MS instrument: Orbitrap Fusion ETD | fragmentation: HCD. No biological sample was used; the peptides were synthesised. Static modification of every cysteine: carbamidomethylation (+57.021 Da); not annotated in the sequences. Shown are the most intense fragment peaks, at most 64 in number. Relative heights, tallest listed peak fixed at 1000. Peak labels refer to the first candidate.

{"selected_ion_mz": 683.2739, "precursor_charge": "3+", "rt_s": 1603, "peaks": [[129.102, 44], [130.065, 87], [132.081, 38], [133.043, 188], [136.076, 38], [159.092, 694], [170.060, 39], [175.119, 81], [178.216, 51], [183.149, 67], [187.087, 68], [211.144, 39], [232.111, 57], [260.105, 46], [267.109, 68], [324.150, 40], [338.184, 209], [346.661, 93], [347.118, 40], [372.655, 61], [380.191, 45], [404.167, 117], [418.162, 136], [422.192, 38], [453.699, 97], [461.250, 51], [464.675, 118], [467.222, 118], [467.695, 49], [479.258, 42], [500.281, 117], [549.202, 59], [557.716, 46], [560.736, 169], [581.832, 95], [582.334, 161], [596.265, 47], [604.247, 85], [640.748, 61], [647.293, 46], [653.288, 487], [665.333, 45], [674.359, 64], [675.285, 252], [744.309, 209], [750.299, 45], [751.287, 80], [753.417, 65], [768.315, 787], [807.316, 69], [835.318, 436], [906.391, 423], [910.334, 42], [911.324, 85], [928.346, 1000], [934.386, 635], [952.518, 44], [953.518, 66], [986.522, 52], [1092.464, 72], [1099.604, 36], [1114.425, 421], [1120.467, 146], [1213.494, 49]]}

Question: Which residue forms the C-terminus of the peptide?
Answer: Arginine, i.e. R.

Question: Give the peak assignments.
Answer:
133.043 immonium C(cam)
136.076 immonium Y
159.092 immonium W
175.119 y1
232.111 internal-CV-CO
260.105 internal-CV
267.109 b4(2+)
338.184 y2
347.118 internal-WC
404.167 b3
418.162 b7(2+)
464.675 y7(2+)
467.222 y3
467.695 b8(2+)
549.202 y8-NH3(2+)
557.716 y8(2+)
560.736 b9(2+)
596.265 y4
604.247 b5
640.748 b10(2+)
647.293 a6
653.288 y5
675.285 b6
750.299 y6-H2O
751.287 y6-NH3
768.315 y6
807.316 a7
835.318 b7
906.391 a8
910.334 y7-H2O
911.324 y7-NH3
928.346 y7
934.386 b8
1092.464 a9
1114.425 y8
1120.467 b9
1213.494 y9

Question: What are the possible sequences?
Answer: SCREAACVWCN(deam)GEEYR (confidence 99%)